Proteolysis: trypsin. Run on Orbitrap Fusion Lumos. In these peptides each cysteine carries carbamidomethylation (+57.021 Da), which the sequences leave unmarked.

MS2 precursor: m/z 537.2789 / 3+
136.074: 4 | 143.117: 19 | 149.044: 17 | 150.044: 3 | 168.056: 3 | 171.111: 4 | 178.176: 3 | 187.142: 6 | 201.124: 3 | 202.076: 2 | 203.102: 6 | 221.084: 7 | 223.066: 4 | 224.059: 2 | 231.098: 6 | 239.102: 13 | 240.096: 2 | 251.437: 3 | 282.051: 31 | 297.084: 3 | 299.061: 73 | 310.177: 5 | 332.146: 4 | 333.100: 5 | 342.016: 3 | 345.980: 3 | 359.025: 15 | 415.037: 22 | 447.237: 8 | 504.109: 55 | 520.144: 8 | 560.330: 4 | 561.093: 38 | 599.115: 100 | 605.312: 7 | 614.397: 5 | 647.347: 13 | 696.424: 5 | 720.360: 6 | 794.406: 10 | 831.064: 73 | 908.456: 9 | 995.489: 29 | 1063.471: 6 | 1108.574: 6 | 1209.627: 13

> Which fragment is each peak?
310.177 y2 +YK; 447.237 y3 +H; 560.330 y4 +I; 647.347 y5 +S; 794.406 y6 +F; 908.456 y7 +N; 995.489 y8 +S; 1108.574 y9 +L; 1209.627 y10 +T; 605.312 y10(2+); 720.360 y12(2+) +TE; 171.111 b2 +GL; 143.117 a2; 332.146 internal-TET; 136.074 imm Y

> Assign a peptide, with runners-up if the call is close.
#1 GLTETLSNFSIHYK (0.99)

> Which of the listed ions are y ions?
y2, y3, y4, y5, y6, y7, y8, y9, y10 and y12.

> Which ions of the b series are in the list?
b2.

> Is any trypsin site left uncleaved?
No.

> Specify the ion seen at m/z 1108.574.
What appears at m/z 1108.574 is y9, namely the last 9 residues (LSNFSIHYK), charge 1+.